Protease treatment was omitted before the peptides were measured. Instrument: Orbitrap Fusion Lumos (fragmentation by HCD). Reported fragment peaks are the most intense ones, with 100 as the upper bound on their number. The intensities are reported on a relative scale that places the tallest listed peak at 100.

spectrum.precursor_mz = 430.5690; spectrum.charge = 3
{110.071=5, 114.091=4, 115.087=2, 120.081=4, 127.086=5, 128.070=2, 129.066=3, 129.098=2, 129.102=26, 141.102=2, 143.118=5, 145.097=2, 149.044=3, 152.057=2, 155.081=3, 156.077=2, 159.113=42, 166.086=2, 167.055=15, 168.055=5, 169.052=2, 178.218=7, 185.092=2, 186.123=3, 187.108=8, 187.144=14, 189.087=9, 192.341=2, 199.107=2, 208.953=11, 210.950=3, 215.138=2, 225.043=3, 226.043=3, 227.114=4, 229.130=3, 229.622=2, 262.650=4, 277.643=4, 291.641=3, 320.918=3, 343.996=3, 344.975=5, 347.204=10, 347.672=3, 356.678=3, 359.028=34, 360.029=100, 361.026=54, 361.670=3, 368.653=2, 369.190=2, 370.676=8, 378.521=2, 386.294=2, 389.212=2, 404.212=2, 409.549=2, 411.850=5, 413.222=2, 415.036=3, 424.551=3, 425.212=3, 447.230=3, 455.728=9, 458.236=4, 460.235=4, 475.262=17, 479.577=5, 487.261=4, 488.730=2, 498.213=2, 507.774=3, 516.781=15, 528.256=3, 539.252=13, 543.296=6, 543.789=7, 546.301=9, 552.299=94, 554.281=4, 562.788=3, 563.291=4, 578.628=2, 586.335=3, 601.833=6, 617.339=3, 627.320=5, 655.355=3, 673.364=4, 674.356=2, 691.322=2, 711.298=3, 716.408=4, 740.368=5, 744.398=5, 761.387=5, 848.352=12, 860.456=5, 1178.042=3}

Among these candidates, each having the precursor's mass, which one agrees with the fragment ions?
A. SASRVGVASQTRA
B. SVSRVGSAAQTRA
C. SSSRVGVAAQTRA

B fits best.

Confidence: 99%
Matched peaks: [(159.113, "a2"), (187.108, "b2"), (229.130, "y2-NH3"), (229.622, "y4-NH3²⁺"), (347.204, "y3"), (458.236, "y4-NH3"), (475.262, "y4"), (543.296, "y11-H2O²⁺"), (543.789, "y11-NH3²⁺"), (546.301, "y5"), (552.299, "y11²⁺"), (586.335, "b6"), (601.833, "y12²⁺"), (617.339, "y6"), (655.355, "b7-H2O"), (673.364, "b7"), (716.408, "a8"), (744.398, "b8"), (761.387, "y8"), (860.456, "y9")]